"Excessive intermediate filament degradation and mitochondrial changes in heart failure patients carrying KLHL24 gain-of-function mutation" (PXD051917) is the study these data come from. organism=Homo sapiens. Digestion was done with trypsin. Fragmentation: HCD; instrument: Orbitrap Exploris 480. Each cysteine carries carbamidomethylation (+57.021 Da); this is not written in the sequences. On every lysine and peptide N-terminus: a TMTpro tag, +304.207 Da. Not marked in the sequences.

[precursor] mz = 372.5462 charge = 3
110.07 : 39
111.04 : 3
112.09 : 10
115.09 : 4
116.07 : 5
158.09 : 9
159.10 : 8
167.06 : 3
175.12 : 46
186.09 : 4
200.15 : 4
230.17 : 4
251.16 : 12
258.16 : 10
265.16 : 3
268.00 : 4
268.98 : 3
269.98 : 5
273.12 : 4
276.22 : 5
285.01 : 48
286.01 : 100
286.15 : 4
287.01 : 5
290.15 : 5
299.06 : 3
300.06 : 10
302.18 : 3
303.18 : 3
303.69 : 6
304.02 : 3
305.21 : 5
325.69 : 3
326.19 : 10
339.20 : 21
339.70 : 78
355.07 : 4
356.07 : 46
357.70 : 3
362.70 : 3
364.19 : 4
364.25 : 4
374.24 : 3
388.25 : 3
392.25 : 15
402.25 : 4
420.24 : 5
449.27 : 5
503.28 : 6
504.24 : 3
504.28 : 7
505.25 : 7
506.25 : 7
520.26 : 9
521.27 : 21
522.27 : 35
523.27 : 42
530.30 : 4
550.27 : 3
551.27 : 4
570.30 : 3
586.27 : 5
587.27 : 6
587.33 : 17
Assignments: 175.12 y1, 303.18 y2, 402.25 y3, 530.30 y4, 587.33 y5, 362.70 y6^2, 392.25 b1, 265.16 b2^2, 357.70 b4^2, 158.09 y1-NH3, 286.15 y2-NH3, 570.30 y5-NH3, 364.25 a1, 110.07 Imm-H, 112.09 Imm-R-NH3, 305.21 tag ion
Proposed sequence: SHGQVQR
Estimated probability: 99%
Mods: only the fixed ones
Calculated mass: 1114.6168 Da
Precursor error: -0.0 ppm
Matched intensity: 22%
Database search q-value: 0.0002
Neutral mass: 1114.617 Da